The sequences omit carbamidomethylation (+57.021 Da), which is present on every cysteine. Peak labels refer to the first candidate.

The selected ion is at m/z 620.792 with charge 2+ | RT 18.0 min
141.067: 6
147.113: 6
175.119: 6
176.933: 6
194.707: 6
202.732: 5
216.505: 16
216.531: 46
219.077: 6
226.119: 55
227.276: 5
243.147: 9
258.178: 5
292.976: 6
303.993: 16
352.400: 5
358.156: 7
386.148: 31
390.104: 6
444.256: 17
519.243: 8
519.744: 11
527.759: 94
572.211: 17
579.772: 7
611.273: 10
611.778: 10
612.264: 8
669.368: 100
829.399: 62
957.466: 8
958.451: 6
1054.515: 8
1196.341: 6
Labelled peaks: 175.119 (y1 +R), 444.256 (y4 +PAT), 669.368 (y6 +PQ), 829.399 (y7 +C), 957.466 (y8 +Q), 1054.515 (y9 +P), 527.759 (y9(2+)), 572.211 (b5), 519.243 (y9-NH3(2+)), 226.119 (int(PQ)), 386.148 (int(PQC))
Rank 1: ADPQCPQPATR (99%)
Formula: C50H81N17O18S
Backbone bonds with an ion: 6 of 10

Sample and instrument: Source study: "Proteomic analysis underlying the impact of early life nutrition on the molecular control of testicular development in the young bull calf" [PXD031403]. The specimen is from Bos taurus. Experimental condition: material: testes parenchyma. Peptides were generated by digestion with trypsin. Mass spectrometer: Q Exactive. Fragmentation method: HCD.